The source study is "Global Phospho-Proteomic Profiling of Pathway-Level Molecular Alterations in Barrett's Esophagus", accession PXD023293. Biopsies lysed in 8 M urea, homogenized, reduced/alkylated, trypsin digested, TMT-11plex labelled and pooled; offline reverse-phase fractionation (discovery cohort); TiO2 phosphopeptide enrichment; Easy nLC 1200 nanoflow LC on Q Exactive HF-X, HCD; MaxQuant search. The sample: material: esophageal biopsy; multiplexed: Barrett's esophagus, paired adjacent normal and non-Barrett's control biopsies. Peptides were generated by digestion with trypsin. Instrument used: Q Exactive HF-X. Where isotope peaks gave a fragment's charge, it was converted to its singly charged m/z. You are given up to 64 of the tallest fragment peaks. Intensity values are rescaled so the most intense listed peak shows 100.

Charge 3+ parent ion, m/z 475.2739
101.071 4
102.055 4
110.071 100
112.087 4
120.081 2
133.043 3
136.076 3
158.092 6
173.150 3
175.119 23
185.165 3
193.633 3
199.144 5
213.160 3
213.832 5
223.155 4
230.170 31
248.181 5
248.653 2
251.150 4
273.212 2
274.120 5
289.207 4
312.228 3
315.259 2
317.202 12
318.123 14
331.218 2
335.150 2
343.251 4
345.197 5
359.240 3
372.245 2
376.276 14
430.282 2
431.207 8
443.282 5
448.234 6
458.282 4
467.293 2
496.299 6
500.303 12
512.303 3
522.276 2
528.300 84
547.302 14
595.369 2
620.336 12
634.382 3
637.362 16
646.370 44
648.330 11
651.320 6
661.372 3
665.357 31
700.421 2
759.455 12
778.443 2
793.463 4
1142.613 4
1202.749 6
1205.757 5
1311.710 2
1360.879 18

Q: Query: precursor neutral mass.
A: 1422.800 Da, which is the difference m/z − 1.00728 multiplied by 3.

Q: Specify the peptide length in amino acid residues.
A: 10 residues long.

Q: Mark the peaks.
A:
110.071 immonium H
112.087 immonium R-NH3
133.043 immonium C(cam)
158.092 y1-NH3
175.119 y1
185.165 int. IV-CO
199.144 int. VV
213.160 int. IV
223.155 int. HI-CO
230.170 whole tag
251.150 int. HI
274.120 int. LC[Carbamidomethyl]
289.207 a1
312.228 int. IVV
317.202 b1
318.123 y2-NH3
335.150 y2
431.207 y3-NH3
448.234 y3
500.303 a3
528.300 b3
547.302 y4
637.362 a4
646.370 y5
648.330 b4-NH3
665.357 b4
759.455 y6
778.443 b5

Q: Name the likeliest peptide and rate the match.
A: [TMT6plex]-SPNHIVVLC[Carbamidomethyl]R [almost certain, 99%]

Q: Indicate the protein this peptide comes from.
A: Peroxisomal carnitine O-octanoyltransferase (CROT, Q9UKG9), residues 188 to 197.

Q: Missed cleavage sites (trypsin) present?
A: No site was missed.